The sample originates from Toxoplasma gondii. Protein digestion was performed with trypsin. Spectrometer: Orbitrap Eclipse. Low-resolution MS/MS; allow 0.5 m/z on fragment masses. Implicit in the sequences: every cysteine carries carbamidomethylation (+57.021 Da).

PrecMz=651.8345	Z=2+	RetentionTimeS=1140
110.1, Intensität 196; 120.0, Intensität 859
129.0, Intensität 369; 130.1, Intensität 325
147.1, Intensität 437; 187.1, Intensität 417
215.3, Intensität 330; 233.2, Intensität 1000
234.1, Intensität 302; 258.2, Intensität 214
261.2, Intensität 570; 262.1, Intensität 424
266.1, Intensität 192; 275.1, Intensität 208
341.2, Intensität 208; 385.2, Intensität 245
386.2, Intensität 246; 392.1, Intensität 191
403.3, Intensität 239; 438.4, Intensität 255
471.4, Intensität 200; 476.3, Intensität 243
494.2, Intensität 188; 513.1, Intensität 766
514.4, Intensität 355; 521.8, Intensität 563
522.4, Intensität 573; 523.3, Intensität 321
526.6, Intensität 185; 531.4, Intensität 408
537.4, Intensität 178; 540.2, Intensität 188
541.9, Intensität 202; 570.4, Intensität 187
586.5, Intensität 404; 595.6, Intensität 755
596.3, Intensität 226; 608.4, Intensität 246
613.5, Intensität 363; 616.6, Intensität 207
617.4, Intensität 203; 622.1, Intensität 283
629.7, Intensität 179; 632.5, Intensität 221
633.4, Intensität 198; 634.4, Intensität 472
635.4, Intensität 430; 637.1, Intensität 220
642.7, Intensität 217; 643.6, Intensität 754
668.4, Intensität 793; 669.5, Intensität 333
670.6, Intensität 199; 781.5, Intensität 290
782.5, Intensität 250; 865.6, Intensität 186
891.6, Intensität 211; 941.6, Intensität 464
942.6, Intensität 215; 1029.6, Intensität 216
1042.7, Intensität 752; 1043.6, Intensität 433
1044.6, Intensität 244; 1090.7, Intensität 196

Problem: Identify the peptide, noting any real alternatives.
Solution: LFTCLHQQQK, very high

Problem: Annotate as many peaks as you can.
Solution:
110.1: Imm-H
120.0: Imm-F
147.1: y(1)
233.2: a(2)
258.2: y(2)-NH3
261.2: b(2)
275.1: y(2)
403.3: y(3)
471.4: y(7)²⁺
522.4: b(4)
531.4: y(4)
595.6: y(9)²⁺
668.4: y(5)
669.5: y(5) isotope
781.5: y(6)
941.6: y(7)
942.6: y(7) isotope
1042.7: y(8)
1043.6: y(8) isotope

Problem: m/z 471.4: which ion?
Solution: Peak at m/z 471.4, assigned y(7)²⁺: the last 7 residues (CLHQQQK), charge 2+.

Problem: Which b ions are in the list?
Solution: b2 and b4.

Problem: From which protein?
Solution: Signal recognition particle receptor alpha subunit (TGME49_280610, A0A125YKT3), residues 117 to 126.